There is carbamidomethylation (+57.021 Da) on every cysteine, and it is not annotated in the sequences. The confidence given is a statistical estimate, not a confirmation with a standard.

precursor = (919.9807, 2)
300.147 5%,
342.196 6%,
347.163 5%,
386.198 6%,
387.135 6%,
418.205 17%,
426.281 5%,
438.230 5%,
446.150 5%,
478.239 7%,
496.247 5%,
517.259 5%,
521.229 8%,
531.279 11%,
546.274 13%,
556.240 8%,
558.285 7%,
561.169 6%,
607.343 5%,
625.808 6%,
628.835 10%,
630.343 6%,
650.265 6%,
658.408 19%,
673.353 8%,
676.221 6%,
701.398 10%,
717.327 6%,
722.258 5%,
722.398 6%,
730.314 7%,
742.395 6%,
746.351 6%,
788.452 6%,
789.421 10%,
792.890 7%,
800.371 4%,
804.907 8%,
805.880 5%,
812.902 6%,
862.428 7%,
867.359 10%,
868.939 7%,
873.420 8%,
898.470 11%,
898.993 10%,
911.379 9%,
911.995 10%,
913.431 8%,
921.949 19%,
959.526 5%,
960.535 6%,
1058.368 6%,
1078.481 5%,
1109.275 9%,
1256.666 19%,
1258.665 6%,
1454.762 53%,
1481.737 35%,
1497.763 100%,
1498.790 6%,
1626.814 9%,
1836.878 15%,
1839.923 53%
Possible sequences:
#1 LVEPGSPAEK(carb)SGLLAGDR | 0.40
Measured neutral mass: 1837.947 Da
Assigned peaks:
* 347.163 = y(3)
* 418.205 = y(4)
* 531.279 = y(5)
* 701.398 = y(7)
* 959.526 = y(9)
* 1256.666 = y(12)
* 628.835 = y(12)++
* 1497.763 = y(15)
* 1626.814 = y(16)
* 342.196 = b(3)
* 804.907 = y(16)-H2O++
* 862.428 = b(9)-H2O
* 517.259 = b(10)-H2O++
* 960.535 = y(9) iso1

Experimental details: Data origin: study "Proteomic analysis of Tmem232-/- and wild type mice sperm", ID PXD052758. The sample is from Mus musculus. Cleavage enzyme: trypsin. MS used: timsTOF Pro. These are deconvoluted peaks, so an ion of higher charge, the precursor included, can appear at its 1+ m/z.